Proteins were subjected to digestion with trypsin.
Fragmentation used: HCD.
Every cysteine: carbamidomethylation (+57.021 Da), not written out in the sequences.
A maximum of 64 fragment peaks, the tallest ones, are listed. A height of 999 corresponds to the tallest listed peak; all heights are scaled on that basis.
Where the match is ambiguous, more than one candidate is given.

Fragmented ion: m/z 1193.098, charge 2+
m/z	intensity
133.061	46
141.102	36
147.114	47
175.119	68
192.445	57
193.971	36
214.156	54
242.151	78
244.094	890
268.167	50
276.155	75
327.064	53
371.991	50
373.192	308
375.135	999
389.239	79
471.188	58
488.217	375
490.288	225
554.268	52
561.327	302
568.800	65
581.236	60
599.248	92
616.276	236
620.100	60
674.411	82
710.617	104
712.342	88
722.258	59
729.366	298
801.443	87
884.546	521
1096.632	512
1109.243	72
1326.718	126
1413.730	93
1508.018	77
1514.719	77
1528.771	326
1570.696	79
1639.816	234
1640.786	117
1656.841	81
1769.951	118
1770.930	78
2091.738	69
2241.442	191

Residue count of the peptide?
It has 21 residues.

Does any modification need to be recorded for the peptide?
Yes, the peptide has deamidation on N8.

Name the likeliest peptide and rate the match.
DQMLQIQN(+0.98)STEPDPLLATLEK
Assignment confidence: 98%

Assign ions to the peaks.
147.114,y1
214.156,int LQ-28
242.151,int LQ
244.094,b2
276.155,y2
373.192,int QML
375.135,b3
389.239,y3
471.188,b4-17
488.217,b4
490.288,y4
561.327,y5
599.248,b5-17
616.276,b5
674.411,y6
712.342,b6-17
729.366,b6
884.546,y8
1096.632,y10
1326.718,y12
1528.771,y14
1639.816,y15-17
1656.841,y15

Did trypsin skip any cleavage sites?
Zero missed sites.